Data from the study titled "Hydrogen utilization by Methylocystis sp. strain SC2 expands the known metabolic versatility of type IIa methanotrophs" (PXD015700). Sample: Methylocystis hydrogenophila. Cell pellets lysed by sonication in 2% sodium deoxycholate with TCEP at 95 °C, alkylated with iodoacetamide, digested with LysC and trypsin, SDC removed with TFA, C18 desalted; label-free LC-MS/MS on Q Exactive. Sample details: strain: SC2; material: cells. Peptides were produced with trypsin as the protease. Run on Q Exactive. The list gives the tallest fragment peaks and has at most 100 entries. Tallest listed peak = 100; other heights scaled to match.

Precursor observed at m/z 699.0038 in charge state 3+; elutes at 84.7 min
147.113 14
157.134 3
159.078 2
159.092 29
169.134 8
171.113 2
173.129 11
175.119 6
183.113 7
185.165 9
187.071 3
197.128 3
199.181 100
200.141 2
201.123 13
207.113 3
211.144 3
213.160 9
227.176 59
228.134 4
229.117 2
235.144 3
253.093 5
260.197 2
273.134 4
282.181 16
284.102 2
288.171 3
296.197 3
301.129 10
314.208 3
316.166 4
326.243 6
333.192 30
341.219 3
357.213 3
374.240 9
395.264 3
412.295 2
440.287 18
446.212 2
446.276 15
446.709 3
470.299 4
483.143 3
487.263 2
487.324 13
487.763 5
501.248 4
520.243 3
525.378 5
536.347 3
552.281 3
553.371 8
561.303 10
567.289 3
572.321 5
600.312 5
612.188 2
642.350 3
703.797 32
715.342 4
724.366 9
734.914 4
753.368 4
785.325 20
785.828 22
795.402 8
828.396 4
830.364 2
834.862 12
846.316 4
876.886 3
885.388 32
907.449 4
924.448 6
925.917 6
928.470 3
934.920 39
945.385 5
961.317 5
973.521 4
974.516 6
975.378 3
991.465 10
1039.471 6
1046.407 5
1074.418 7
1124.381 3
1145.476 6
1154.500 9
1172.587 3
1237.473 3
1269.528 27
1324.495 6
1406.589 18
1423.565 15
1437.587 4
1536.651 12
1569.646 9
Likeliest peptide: LLVTVYHDDDEAYDLWK
Est. probability: 99%
Modified residues: none
Elemental formula: C97H139N21O31
Calculated monoisotopic mass: 2093.9946 Da
Error: -2.4 ppm
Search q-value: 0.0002
Neutral mass: 2093.990 Da
Residues whose order the peaks leave open: none
Peak annotations:
y1 147.113
immonium W 159.092
internal VT-CO 173.129
internal VT-H2O 183.113
internal LV-CO 185.165
a2 199.181
internal VT 201.123
internal LV 213.160
b2 227.176
internal DL 229.117
internal HD 253.093
internal YH-CO 273.134
internal LVT-H2O 296.197
internal YH 301.129
internal LVT 314.208
y2-NH3 316.166
b3 326.243
y2 333.192
y3 446.276
internal HDDD 483.143
internal TVYH 501.248
y8 2+ 520.243
y4 561.303
y11 2+ 703.797
y5 724.366
y12 2+ 785.325
y12 2+ 13C 785.828
y6 795.402
y13 2+ 834.862
y14 2+ 885.388
y7 924.448
y15-H2O 2+ 925.917
y15 2+ 934.920
y16 2+ 991.465
y8 1039.471
y9 1154.500
y10 1269.528
y11 1406.589
y12 1569.646